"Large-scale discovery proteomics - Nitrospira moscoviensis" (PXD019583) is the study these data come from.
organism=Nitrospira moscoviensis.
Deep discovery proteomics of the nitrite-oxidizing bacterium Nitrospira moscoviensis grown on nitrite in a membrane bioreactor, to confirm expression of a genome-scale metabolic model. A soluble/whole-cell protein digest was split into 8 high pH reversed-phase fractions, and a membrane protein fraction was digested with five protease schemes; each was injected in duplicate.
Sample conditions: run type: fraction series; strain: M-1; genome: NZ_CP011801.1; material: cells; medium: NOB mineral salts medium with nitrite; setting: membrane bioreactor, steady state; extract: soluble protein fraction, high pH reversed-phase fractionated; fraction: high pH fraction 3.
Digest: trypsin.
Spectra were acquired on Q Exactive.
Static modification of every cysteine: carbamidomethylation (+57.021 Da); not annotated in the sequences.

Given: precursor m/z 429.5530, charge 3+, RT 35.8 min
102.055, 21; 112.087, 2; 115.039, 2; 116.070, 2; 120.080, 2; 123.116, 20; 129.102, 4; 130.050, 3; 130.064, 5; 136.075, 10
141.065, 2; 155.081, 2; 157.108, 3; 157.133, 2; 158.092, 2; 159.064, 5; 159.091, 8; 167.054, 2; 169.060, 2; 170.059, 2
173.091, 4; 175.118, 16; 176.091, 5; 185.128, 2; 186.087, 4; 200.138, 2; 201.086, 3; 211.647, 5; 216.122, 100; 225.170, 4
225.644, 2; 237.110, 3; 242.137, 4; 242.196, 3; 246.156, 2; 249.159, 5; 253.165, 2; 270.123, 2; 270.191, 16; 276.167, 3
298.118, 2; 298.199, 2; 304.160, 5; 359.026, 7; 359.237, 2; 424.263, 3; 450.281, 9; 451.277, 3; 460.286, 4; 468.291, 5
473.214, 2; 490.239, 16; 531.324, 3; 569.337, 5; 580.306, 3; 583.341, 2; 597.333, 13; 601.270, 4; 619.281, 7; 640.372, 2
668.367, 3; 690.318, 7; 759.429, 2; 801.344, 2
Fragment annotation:
175.118,y1
304.160,y2
490.239,y3
619.281,y4
690.318,y5
270.191,b2
468.291,b4
597.333,b5
668.367,b6
157.108,y1-H2O
158.092,y1-NH3
473.214,y3-NH3
237.110,y3-NH3^2
601.270,y4-H2O
801.344,y6-H2O
253.165,b2-NH3
450.281,b4-H2O
225.644,b4-H2O^2
580.306,b5-NH3
242.196,a2
569.337,a5
640.372,a6
102.055,imm. E
112.087,imm. R-NH3
159.091,imm. W
Match: RLPTEAEWER (confidence 0.99)
Modifications: none; Chemical formula: C56H87N17O18; Monoisotopic mass: 1285.6415 Da; Precursor error: -3.4 ppm; Share of listed intensity explained: 41%; Organism: Nitrospira moscoviensis; Measured neutral mass: 1285.637 Da; Order taken from the database: R1-L2, P3-T4